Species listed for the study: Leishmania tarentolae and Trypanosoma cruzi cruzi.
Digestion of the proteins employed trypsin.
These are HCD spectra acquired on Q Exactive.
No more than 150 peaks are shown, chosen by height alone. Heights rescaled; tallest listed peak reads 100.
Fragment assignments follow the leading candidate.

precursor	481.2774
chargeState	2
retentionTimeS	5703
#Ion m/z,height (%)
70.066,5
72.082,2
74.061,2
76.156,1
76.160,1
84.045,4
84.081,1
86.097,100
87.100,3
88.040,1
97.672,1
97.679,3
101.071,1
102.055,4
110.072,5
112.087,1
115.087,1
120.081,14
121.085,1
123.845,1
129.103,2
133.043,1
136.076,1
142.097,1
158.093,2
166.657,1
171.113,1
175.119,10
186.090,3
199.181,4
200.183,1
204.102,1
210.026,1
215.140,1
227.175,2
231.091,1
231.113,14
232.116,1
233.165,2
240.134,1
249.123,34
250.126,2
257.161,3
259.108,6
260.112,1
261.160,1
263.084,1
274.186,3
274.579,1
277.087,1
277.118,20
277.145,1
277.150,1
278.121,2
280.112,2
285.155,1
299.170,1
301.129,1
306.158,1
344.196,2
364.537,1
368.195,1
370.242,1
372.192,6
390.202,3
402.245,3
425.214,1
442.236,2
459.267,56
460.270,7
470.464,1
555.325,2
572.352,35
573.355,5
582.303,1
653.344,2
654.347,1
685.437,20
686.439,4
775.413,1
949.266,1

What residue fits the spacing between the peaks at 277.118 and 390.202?
The residue matching the gap of 113.084 is leucine or isoleucine (L/I), residue mass 113.084.

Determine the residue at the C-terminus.
Arginine, i.e. R.

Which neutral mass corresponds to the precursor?
960.540 Da, found by subtracting 1.00728 from the m/z and multiplying the difference by 2.

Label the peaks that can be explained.
175.119 [y1] | 274.186 [y2] | 402.245 [y3] | 459.267 [y4] | 572.352 [y5] | 685.437 [y6] | 277.118 [b2] | 390.202 [b3] | 158.093 [y1-NH3] | 257.161 [y2-NH3] | 442.236 [y4-NH3] | 555.325 [y5-NH3] | 259.108 [b2-H2O] | 372.192 [b3-H2O] | 102.055 [a1] | 249.123 [a2] | 171.113 [internal LG] | 199.181 [internal LL-CO] | 227.175 [internal LL] | 233.165 [internal FL-CO] | 261.160 [internal FL] | 285.155 [internal GQV] | 299.170 [internal LGQ] | 72.082 [imm. V] | 84.045 [imm. E-H2O] | 86.097 [imm. L/I] | 101.071 [imm. Q] | 112.087 [imm. R-NH3] | 120.081 [imm. F] | 87.100 [imm. L/I 13C] | 121.085 [imm. F 13C] | 200.183 [internal LL-CO 13C] | 250.126 [a2 13C] | 260.112 [b2-H2O 13C] | 278.121 [b2 13C] | 460.270 [y4 13C] | 573.355 [y5 13C] | 686.439 [y6 13C]

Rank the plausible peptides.
EFLLGQVR - very high